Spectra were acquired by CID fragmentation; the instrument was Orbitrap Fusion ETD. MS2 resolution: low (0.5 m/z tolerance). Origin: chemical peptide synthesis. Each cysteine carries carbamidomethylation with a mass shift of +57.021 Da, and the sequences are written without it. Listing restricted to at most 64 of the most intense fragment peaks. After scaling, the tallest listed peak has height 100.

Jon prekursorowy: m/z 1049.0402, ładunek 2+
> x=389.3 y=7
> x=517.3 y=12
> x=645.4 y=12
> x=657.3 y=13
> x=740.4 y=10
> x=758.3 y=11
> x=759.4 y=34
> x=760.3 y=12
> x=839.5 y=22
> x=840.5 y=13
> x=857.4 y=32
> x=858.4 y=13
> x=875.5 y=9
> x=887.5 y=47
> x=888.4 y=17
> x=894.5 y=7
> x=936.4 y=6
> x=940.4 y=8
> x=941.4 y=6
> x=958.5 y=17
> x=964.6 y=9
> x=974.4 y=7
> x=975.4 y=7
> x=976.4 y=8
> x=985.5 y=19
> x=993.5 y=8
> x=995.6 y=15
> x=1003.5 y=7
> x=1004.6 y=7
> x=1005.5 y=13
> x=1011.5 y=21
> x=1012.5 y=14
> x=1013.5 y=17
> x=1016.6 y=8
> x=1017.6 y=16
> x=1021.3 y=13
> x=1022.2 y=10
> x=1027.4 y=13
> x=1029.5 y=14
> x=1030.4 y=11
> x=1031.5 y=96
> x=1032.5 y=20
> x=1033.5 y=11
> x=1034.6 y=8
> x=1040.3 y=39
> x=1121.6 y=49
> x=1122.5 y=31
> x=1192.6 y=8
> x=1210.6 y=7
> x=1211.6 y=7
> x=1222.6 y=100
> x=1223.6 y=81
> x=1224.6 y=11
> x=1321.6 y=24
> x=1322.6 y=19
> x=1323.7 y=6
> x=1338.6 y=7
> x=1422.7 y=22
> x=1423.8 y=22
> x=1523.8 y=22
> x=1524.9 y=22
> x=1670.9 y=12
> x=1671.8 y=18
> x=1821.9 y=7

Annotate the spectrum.
1222.6 → y10
1223.6 → y10 isotope
1121.6 → y9
887.5 → y7
1040.3 → precursor-H2O^2+
759.4 → y6
857.4 → b8-H2O
1122.5 → y9 isotope
1321.6 → y11
1422.7 → y12
1423.8 → y12 isotope
1524.9 → y13 isotope
1523.8 → y13
1322.6 → y11 isotope
888.4 → y7 isotope
958.5 → b9-H2O
1029.5 → b10-H2O
858.4 → b8-H2O isotope
657.3 → b6-H2O
645.4 → y5
1670.9 → y14
760.3 → y6 isotope
517.3 → y4
758.3 → b7-H2O
1030.4 → b10-H2O isotope
875.5 → b8
976.4 → b9
1192.6 → b11-H2O
1210.6 → b11
1338.6 → b12
389.3 → y3
1821.9 → b16
936.4 → y16^2+

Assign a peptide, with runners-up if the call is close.
1. PETVFTTVTAYQNQQITR (confidence 99%)